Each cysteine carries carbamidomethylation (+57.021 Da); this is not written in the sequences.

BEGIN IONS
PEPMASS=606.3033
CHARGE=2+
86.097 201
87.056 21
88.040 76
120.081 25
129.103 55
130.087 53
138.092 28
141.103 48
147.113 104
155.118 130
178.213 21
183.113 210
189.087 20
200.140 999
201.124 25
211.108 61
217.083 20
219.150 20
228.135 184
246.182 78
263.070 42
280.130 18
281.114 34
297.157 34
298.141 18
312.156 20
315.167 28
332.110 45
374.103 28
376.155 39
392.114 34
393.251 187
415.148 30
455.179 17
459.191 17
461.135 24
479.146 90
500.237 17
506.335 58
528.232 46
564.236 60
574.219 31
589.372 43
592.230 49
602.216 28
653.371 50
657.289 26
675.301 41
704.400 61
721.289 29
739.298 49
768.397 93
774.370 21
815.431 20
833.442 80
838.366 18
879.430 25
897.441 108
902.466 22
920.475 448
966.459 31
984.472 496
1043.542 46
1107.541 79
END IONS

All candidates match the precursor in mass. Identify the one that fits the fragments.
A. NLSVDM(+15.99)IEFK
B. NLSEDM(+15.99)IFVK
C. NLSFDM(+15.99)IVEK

Candidate B. Matches among the b and y ions: 5 for A, 10 for B and 5 for C.

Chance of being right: 0.99
Fragment ions: 86.097: imm L/I, 87.056: a1, 88.040: imm D, 120.081: imm F, 129.103: y1-H2O, 130.087: y1-NH3, 147.113: y1, 183.113: LS-H2O internal, 189.087: SE-CO internal, 200.140: a2, 201.124: LS internal, 211.108: b2-NH3, 217.083: SE internal, 228.135: b2, 246.182: y2, 263.070: DM(+15.99) internal, 297.157: b3-H2O, 298.141: b3-NH3, 315.167: b3, 332.110: SED internal, 374.103: EDM(+15.99)-H2O internal, 376.155: DM(+15.99)I internal, 392.114: EDM(+15.99) internal, 393.251: y3, 479.146: SEDM(+15.99) internal, 506.335: y4, 589.372: y5-CH4SO, 653.371: y5, 704.400: y6-CH4SO, 768.397: y6, 833.442: y7-CH4SO, 879.430: y7-H2O, 897.441: y7, 920.475: y8-CH4SO, 984.472: y8